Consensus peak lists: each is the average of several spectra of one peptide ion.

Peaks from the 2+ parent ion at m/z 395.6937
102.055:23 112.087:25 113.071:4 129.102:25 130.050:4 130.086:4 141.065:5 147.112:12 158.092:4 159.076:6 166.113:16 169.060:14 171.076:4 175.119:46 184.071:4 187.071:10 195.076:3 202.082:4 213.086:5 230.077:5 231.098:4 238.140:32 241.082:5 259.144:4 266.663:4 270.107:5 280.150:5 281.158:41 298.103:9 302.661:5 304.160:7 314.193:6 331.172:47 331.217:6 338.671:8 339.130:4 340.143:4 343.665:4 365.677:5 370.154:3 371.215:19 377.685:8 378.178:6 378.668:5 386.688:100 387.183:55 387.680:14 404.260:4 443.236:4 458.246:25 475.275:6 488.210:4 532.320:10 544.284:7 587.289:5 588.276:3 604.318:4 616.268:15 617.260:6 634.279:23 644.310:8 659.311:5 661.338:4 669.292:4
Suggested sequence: EGESGRR
Estimated confidence: 0.99
PTMs: none | Formula: C29H51N13O13 | Theoretical neutral mass: 789.3729 Da | Explained intensity: 63% | Bonds covered: 5 of 6
What each peak is: 102.055 = a1+, 112.087 = immonium R-NH3, 158.092 = y1-NH3+, 159.076 = a2+, 169.060 = b2-H2O+, 175.119 = y1+, 187.071 = b2+, 238.140 = y4++, 298.103 = b3-H2O+, 302.661 = y5++, 314.193 = y2-NH3+, 331.172 = y6++, 331.217 = y2+, 371.215 = y3-NH3+, 386.688 = p-H2O++, 387.183 = p-NH3++, 387.680 = p-NH3++ M+1, 458.246 = y4-NH3+, 475.275 = y4+, 587.289 = y5-NH3+, 588.276 = a6+, 604.318 = y5+, 616.268 = b6+, 644.310 = y6-NH3+, 661.338 = y6+

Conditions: The biological material was derived from Escherichia coli. The technique used to fragment the peptides was HCD.